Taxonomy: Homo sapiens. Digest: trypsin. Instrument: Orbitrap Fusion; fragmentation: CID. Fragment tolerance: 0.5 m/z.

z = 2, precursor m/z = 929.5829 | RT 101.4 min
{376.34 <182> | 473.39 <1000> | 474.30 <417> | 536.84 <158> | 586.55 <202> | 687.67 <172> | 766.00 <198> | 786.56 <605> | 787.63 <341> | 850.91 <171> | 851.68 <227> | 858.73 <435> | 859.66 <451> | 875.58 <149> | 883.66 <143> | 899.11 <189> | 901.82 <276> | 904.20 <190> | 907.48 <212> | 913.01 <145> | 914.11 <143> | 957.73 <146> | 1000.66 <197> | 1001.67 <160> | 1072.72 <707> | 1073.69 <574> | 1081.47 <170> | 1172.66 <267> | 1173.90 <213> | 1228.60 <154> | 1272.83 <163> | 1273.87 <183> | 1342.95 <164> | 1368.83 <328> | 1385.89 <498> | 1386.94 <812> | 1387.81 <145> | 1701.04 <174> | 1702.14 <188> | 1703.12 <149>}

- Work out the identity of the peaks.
  y1 376.34
y2 473.39
y3 586.55
y4 687.67
y5 786.56
y7 1000.66
y9 1172.66
b4 858.73
b5 957.73
b6 1072.72
b6²⁺ 536.84
b8 1272.83
b9 1385.89
y6-H2O 883.66
b9-NH3 1368.83
y2 isotope 474.30
y5 isotope 787.63
y7 isotope 1001.67
b6 isotope 1073.69

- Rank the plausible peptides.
  [TMT6plex]-VK[TMT6plex]GDVDVTLPK[TMT6plex]
ID confidence: fairly high
Close rivals: [TMT6plex]-VK[TMT6plex]GDVDISLPK[TMT6plex], very low
More than one peptide fits the precursor and some of the fragments.

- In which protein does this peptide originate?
  Neuroblast differentiation-associated protein AHNAK (AHNAK, Q09666), residues 4735 to 4745.

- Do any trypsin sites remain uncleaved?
  missed=1; after K2.

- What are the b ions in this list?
  b4, b5, b6, b8 and b9.

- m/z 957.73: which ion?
  m/z 957.73 is due to b5, that is, the first 5 residues (VKGDV), charge 1+.